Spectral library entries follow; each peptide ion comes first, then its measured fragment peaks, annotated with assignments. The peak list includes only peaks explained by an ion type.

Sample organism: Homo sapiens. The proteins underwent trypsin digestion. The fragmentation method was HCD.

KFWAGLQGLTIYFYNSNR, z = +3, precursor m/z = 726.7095
{120.0811, 12} = Imm-F
{136.0757, 34} = Imm-Y
{159.0915, 7} = Imm-W
{175.1190, 5} = y1
{187.1446, 8} = internal-LT-CO
{215.1391, 5} = internal-LT
{242.1498, 2} = internal-LQ
{249.1588, 5} = internal-IY-CO
{254.1497, 7} = internal-GLT-H2O
{272.1342, 2} = y2-NH3
{272.1603, 2} = internal-GLT
{276.1711, 2} = b2
{277.1542, 2} = internal-IY
{283.1437, 17} = internal-YF-CO
{289.1614, 2} = y2
{299.1710, 2} = internal-GLQ
{311.1381, 7} = internal-YF
{334.1543, 2} = internal-FW
{376.1940, 9} = y3
{444.7403, 5} = b8++
{462.2496, 4} = b3
{473.2068, 8} = y4-NH3
{490.2362, 30} = y4
{533.2850, 5} = b4
{542.8015, 6} = b10-H2O++
{543.3012, 6} = b10-H2O++ iso1
{551.8033, 8} = b10++
{590.3076, 6} = b5
{599.3408, 2} = b11-H2O++
{636.2737, 8} = y5-NH3
{653.2997, 67} = y5
{703.3909, 16} = b6
{783.3393, 9} = y6-NH3
{800.3678, 83} = y6
{831.4499, 9} = b7
{888.4697, 18} = b8
{946.4127, 10} = y7-NH3
{963.4313, 100} = y7
{1001.5528, 10} = b9
{1076.5140, 20} = y8
{1084.5923, 23} = b10-H2O
{1102.6027, 16} = b10
{1177.5671, 19} = y9
{1197.6788, 2} = b11-H2O
{1198.6598, 2} = b11-NH3
{1215.6891, 9} = b11
{1347.6702, 2} = y11
ID confidence: 0.99

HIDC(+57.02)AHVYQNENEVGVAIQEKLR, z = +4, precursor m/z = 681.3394
{129.1023, 26} = internal-VG-CO
{136.0758, 13} = Imm-Y
{157.0974, 7} = internal-VG
{175.1191, 17} = y1
{223.1556, 33} = a2
{226.0825, 11} = internal-NE-H2O
{244.0927, 18} = internal-NE
{251.1500, 23} = b2
{367.6559, 42} = b6++
{393.7451, 13} = y6++
{416.2977, 14} = y3
{417.1905, 20} = b7++
{429.2647, 13} = y7++
{478.8005, 10} = y8++
{484.1621, 7} = internal-DC(+57.02)AH
{498.7227, 16} = b8++
{507.3097, 9} = y9++
{537.5614, 16} = b13+++
{545.3400, 28} = y4
{562.7507, 23} = b9++
{569.2500, 8} = a5
{597.2473, 19} = b5
{619.7726, 35} = b10++
{656.3738, 10} = y5-NH3
{673.4003, 58} = y5
{684.2939, 27} = b11++
{706.3130, 8} = a6
{732.8051, 13} = b12-NH3++
{734.3056, 21} = b6
{741.3151, 30} = b12++
{786.4849, 52} = y6
{805.3808, 7} = a7
{805.8370, 61} = b13++
{833.3704, 19} = b7
{857.5214, 79} = y7
{883.8824, 20} = b15++
{956.5880, 18} = y8
{996.4383, 13} = b8
{996.5900, 12} = y9-NH3
{1013.6113, 100} = y9
{1112.6875, 13} = y10
{1124.5060, 11} = b9
ID confidence: 0.99

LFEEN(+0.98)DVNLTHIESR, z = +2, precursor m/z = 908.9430
{102.0559, 4} = Imm-E
{110.0720, 8} = Imm-H
{120.0815, 74} = Imm-F
{175.1197, 26} = y1
{215.1401, 7} = internal-LT
{231.0619, 4} = internal-N(+0.98)D
{233.1659, 100} = a2
{239.1140, 9} = internal-TH
{241.0823, 17} = internal-EE-H2O
{249.1240, 8} = internal-FE-CO
{259.0932, 17} = internal-EE
{261.1607, 67} = b2
{262.1505, 50} = y2
{277.1193, 14} = internal-FE
{373.1823, 4} = y3-H2O
{390.2054, 27} = b3
{391.1952, 46} = y3
{406.1615, 11} = internal-FEE
{485.2593, 9} = y8++
{504.2821, 33} = y4
{534.7925, 10} = y9++
{592.3120, 17} = y10++
{641.3383, 50} = y5
{649.8222, 17} = y11++
{650.3251, 23} = y11++ iso1
{705.3344, 11} = b12-NH3++
{705.8386, 11} = y12-NH3++
{714.3397, 11} = y12++
{742.3884, 50} = y6
{749.2961, 4} = b6
{769.8627, 13} = b13-NH3++
{770.3608, 28} = y13-NH3++
{778.8654, 16} = y13++
{779.3664, 19} = y13++ iso1
{855.4753, 23} = y7
{899.9246, 8} = parent-H2O++
{900.4376, 18} = parent-NH3++
{969.5167, 35} = y8
{1068.5870, 26} = y9
{1183.6117, 13} = y10
{1298.6414, 29} = y11
{1299.6420, 36} = y11 iso1
{1539.7045, 6} = y13-NH3
{1556.7070, 11} = y13
ID confidence: 0.99

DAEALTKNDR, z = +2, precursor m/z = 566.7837
{157.1338, 8} = internal-AL-CO
{159.0765, 55} = a2
{173.0923, 6} = internal-AE-CO
{175.1190, 38} = y1
{185.1283, 5} = internal-AL
{187.0714, 65} = b2
{201.0869, 20} = internal-AE
{215.1387, 4} = internal-LT
{230.1498, 3} = internal-TK
{272.1237, 5} = internal-AEA
{288.1190, 4} = a3
{290.1456, 7} = y2
{298.1033, 6} = b3-H2O
{316.1139, 63} = b3
{317.1689, 8} = y5++
{373.7111, 13} = y6++
{387.1493, 28} = b4
{400.2243, 4} = y7-H2O++
{404.1882, 23} = y3
{409.2297, 21} = y7++
{459.2195, 5} = internal-TKND
{464.7456, 16} = y8-H2O++
{473.7511, 10} = y8++
{509.2693, 8} = y9++
{514.2710, 5} = y4-H2O
{515.2535, 6} = y4-NH3
{532.2838, 36} = y4
{615.3219, 4} = y5-H2O
{616.3057, 6} = y5-NH3
{633.3314, 100} = y5
{728.4048, 4} = y6-H2O
{746.4155, 68} = y6
{800.4249, 7} = y7-NH3
{817.4523, 69} = y7
{928.4861, 5} = y8-H2O
{946.4955, 24} = y8
ID confidence: 0.99

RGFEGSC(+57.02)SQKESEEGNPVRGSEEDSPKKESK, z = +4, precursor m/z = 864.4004
{129.1022, 74} = y1-H2O
{226.1548, 18} = internal-PK
{234.1448, 34} = y2
{363.1879, 25} = y3
{490.2450, 15} = b4
{491.2831, 17} = y4
{633.7809, 32} = b11++
{634.2931, 27} = b6
{677.3000, 17} = b12++
{794.3246, 49} = b7
{803.4615, 40} = y7
{859.8950, 43} = parent-H2O++++
{860.1462, 61} = parent-NH3++++
{860.3969, 100} = parent-NH3++++ iso1
{881.3602, 25} = b8
{884.7163, 26} = b24+++
{891.8754, 19} = b16++
{922.4592, 36} = y17++
{978.4592, 26} = y18-NH3++
{986.9836, 25} = y18++
{989.1198, 27} = y27+++
{1009.4150, 88} = b9
{1042.9879, 16} = y19-NH3++
{1051.5037, 21} = y19++
{1074.4933, 23} = b29+++
{1086.5123, 16} = y20-NH3++
{1087.4906, 16} = b20-H2O++
{1095.0157, 62} = y20++
{1159.5398, 55} = y21++
{1223.5963, 16} = y22++
ID confidence: 0.99